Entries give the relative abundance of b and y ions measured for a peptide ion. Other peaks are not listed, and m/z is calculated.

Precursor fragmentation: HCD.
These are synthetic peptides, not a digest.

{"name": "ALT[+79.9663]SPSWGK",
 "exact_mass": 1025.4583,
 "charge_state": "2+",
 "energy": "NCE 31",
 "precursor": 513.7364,
 "peakList": [[147.113, 13, "y1"], [185.128, 43, "b2"], [204.134, 23, "y2"], [287.653, 15, "y5^2"], [331.169, 5, "y6^2"], [366.142, 10, "b3"], [390.214, 21, "y3"], [453.174, 3, "b4"], [477.246, 15, "y4"], [574.298, 100, "y5"], [661.330, 58, "y6"], [842.344, 8, "y7"]]}

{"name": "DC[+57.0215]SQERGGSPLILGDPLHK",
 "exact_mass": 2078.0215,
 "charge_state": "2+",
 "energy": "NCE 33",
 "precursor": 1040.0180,
 "peakList": [[147.113, 2, "y1"], [276.065, 1, "b2"], [284.172, 48, "y2"], [397.256, 5, "y3"], [494.309, 100, "y4"], [594.259, 5, "b11^2"], [609.336, 6, "y5"], [650.801, 5, "b12^2"], [666.357, 14, "y6"], [707.343, 2, "b13^2"], [730.423, 2, "y14^2"], [776.299, 5, "b6"], [779.441, 12, "y7"], [890.342, 1, "b8"], [892.525, 2, "y8"], [966.965, 17, "b18^2"], [977.374, 11, "b9"], [982.505, 27, "y18^2"], [1102.662, 7, "y10"], [1187.511, 8, "b11"], [1300.595, 12, "b12"], [1303.737, 2, "y13"], [1413.679, 10, "b13"], [1470.701, 10, "b14"], [1585.728, 56, "b15"], [1795.864, 8, "b17"]]}

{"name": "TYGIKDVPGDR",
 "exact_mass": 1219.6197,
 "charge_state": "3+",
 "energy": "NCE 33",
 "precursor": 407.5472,
 "peakList": [[175.119, 34, "y1"], [222.614, 33, "y4^2"], [265.118, 9, "b2"], [290.146, 2, "y2"], [322.140, 10, "b3"], [347.167, 38, "y3"], [393.709, 17, "y7^2"], [435.224, 1, "b4"], [444.220, 100, "y4"], [478.762, 6, "y9^2"], [543.289, 27, "y5"], [560.293, 5, "y10^2"], [658.315, 30, "y6"], [678.346, 8, "b6"], [777.414, 1, "b7"], [786.410, 11, "y7"]]}

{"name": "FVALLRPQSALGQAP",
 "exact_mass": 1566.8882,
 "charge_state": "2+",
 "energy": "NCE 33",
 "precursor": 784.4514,
 "peakList": [[116.071, 91, "y1"], [187.108, 100, "y2"], [247.144, 73, "b2"], [318.181, 63, "b3"], [372.188, 4, "y4"], [431.265, 18, "b4"], [506.801, 9, "b9^2"], [542.319, 22, "b10^2"], [544.349, 8, "b5"], [598.861, 17, "b11^2"], [627.372, 13, "b12^2"], [700.450, 56, "b6"], [726.920, 42, "b14^2"], [925.562, 19, "b8"], [1012.594, 13, "b9"], [1083.631, 68, "b10"], [1137.637, 14, "y11"], [1196.715, 55, "b11"], [1250.722, 6, "y12"], [1253.736, 60, "b12"], [1321.759, 15, "y13"], [1381.795, 49, "b13"], [1452.832, 23, "b14"]]}

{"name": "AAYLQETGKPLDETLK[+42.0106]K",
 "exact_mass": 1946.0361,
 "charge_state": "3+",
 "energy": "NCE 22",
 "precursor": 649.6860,
 "peakList": [[143.081, 9, "b2"], [147.113, 1, "y1"], [306.145, 35, "b3"], [317.218, 1, "y2"], [419.229, 18, "b4"], [481.751, 2, "b9^2"], [493.282, 24, "y8^2"], [530.277, 2, "b10^2"], [531.350, 1, "y4"], [547.287, 9, "b5"], [557.329, 6, "y9^2"], [585.840, 23, "y10^2"], [586.819, 2, "b11^2"], [636.364, 29, "y11^2"], [644.333, 8, "b12^2"], [660.393, 2, "y5"], [676.330, 7, "b6"], [700.885, 55, "y12^2"], [759.378, 3, "b14^2"], [764.914, 100, "y13^2"], [775.420, 6, "y6"], [777.378, 3, "b7"], [821.457, 75, "y14^2"], [902.988, 76, "y15^2"], [938.507, 5, "y16^2"], [962.494, 6, "b9"], [985.556, 12, "y8"]]}

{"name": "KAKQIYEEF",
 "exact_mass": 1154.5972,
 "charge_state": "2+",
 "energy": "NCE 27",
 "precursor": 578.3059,
 "peakList": [[166.086, 80, "y1"], [200.139, 5, "b2"], [295.129, 26, "y2"], [328.234, 8, "b3"], [424.171, 9, "y3"], [431.245, 17, "b7^2"], [456.293, 7, "b4"], [495.766, 100, "b8^2"], [587.235, 17, "y4"], [732.440, 43, "b6"], [861.483, 93, "b7"], [956.472, 14, "y7"], [990.525, 54, "b8"], [1027.510, 19, "y8"]]}